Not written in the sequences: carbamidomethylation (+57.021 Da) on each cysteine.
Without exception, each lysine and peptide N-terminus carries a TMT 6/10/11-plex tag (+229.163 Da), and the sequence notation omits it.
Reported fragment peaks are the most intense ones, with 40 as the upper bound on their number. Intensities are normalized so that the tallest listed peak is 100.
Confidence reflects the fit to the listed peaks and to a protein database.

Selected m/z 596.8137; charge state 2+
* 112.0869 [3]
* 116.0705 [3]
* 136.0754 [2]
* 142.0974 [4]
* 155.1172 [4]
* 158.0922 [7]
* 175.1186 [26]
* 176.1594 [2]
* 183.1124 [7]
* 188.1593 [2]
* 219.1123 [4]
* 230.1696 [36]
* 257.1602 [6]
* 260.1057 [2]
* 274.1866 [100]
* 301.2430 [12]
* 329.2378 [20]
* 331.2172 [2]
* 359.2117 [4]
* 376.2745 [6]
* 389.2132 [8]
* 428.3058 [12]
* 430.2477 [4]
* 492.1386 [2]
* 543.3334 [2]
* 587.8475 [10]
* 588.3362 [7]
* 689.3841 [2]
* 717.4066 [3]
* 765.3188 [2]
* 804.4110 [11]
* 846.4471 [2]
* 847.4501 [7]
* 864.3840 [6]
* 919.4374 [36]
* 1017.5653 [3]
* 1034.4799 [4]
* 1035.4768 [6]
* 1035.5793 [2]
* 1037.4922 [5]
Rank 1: VVCTDDVR (99%)
Molecular formula: C46[13C]4H86N13[15N]O17S
Calculated monoisotopic mass: 1191.6121 Da
Error: +0.7 ppm
Bonds covered: 7 of 7
Neutral mass: 1191.613 Da
Residues the ladder does not order: none
Interpreted peaks:
* 112.0869 = imm R-NH3
* 158.0922 = y1-NH3+
* 175.1186 = y1+
* 230.1696 = intact tag
* 257.1602 = y2-NH3+
* 260.1057 = internal VC
* 274.1866 = y2+
* 301.2430 = a1+
* 329.2378 = b1+
* 389.2132 = y3+
* 428.3058 = b2+
* 492.1386 = internal CTDD
* 588.3362 = b3+
* 689.3841 = b4+
* 765.3188 = y6+
* 804.4110 = b5+
* 864.3840 = y7+
* 919.4374 = b6+

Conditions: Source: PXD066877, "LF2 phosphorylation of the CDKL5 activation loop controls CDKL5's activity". The sample material stems from Chlamydomonas reinhardtii. Flagella proteins separated by SDS-PAGE, in-gel trypsin digestion, TMT 6-plex labelling, high-pH reversed-phase fractionation (8 fractions) or Fe-NTA phosphopeptide enrichment; nanoLC C18 on Q Exactive Plus or Orbitrap Fusion. Conditions of this sample: method: TMT 6-plex, Q Exactive Plus. Digested with trypsin. Fragmentation was carried out by HCD.